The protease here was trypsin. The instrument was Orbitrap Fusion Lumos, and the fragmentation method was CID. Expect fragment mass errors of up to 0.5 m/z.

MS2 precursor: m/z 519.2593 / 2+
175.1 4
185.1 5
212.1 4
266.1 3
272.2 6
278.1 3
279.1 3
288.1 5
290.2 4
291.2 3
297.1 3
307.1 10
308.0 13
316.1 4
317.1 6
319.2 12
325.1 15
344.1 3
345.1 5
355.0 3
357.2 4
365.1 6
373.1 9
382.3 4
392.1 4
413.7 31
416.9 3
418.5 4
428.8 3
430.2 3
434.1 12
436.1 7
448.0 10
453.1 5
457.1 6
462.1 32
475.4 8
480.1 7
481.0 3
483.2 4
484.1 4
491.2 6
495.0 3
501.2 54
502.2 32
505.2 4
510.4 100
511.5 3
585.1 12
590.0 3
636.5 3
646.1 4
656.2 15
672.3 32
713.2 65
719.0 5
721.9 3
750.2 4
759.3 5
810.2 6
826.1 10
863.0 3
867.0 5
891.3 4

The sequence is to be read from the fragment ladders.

Precursor at m/z 519.2593 and 2+, hence neutral mass 1036.504 Da.

The y ions, taken from the C-terminus, build up from water plus a proton (19.018):
y1 175.1: +156.1 = R
y3 319.2: +144.1 = a mass that would fit G + S
y4 448.0: +128.8 = E
y5 585.1: +137.1 = H
y6 656.2: +71.1 = A
y7 713.2: +57.0 = G
y8 826.1: +112.9 = L/I
The whole peptide (MH+) lies 211.4 above the last y ion, matching a mass that would fit N + P

b ladder, read from the N-terminal end, beginning with a proton (1.007):
b? 325.1: +324.1 = a gap of unknown composition
b? 453.1: +128.0 = a mass that would fit K/Q, or A + G

From these steps alone: <gap 211.4>LGAHE<gap 144.1>R. L = Leu or Ile.

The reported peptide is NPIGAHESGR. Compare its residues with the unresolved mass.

- NP: calculated 211.096, observed 211.4
- SG: calculated 144.053, observed 144.1
Whole peptide: calculated 1036.505 Da, measured 1036.504.

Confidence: near certain, 99%
Peaks accounted for:
- 175.1: y1
- 297.1: a3
- 307.1: b3-H2O
- 308.0: b3-NH3
- 319.2: y3
- 325.1: b3
- 365.1: b4-NH3
- 413.7: y8++
- 430.2: y4-H2O
- 436.1: b5-NH3
- 448.0: y4
- 453.1: b5
- 462.1: y9++
- 510.4: parent-H2O++
- 585.1: y5
- 656.2: y6
- 713.2: y7
- 826.1: y8